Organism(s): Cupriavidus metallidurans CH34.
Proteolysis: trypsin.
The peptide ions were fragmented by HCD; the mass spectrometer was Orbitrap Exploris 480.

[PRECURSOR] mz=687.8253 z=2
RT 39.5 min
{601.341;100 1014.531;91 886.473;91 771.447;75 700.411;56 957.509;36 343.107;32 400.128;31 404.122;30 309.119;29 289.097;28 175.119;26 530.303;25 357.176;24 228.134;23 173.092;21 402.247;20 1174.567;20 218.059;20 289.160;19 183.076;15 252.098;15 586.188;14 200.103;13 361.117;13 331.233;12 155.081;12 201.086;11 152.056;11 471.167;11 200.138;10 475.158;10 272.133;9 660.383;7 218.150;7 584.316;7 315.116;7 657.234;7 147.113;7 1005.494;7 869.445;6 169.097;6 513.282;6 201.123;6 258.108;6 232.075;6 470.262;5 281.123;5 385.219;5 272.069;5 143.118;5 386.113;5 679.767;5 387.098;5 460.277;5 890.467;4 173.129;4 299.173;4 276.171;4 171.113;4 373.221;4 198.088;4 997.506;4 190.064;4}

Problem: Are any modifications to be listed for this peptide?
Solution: Reportable modification: yes; carbamidomethylation on C3.

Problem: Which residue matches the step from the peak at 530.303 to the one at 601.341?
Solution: Measured gap 71.038 versus residue mass 71.037: a match to alanine (A).

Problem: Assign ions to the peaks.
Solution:
175.119: y1 +R
289.160: y2 +N
402.247: y3 +I
530.303: y4 +Q
601.341: y5 +A
700.411: y6 +V
771.447: y7 +A
886.473: y8 +D
957.509: y9 +A
1014.531: y10 +G
1174.567: y11 +C[Carbamidomethyl]
201.086: b2 +EA
361.117: b3 +C[Carbamidomethyl]
272.133: y2-17
385.219: y3-17
513.282: y4-17
584.316: y5-17
869.445: y8-17
997.506: y10-17
183.076: b2-18
343.107: b3-18
400.128: b4-18
471.167: b5-18
586.188: b6-18
657.234: b7-18
173.092: a2
143.118: internal-AV-28
171.113: internal-AV
190.064: internal-C[Carbamidomethyl]G-28
200.103: internal-AQ
200.138: internal-IN-28
218.059: internal-C[Carbamidomethyl]G
228.134: internal-IN
232.075: internal-AC[Carbamidomethyl]
258.108: internal-ADA
289.097: internal-AC[Carbamidomethyl]G
299.173: internal-VAQ
357.176: internal-ADAV
404.122: internal-C[Carbamidomethyl]GAD

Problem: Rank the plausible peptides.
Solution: EAC[Carbamidomethyl]GADAVAQINR
Match probability: 99%
Close rivals: nothing close

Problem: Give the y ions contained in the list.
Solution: y1, y2, y3, y4, y5, y6, y7, y8, y9, y10 and y11.

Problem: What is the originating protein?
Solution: Polyprenyl-pyrophosphate binding protein (yceI, Q1LJ50), residues 155 to 167.

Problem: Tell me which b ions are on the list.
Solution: b2 and b3.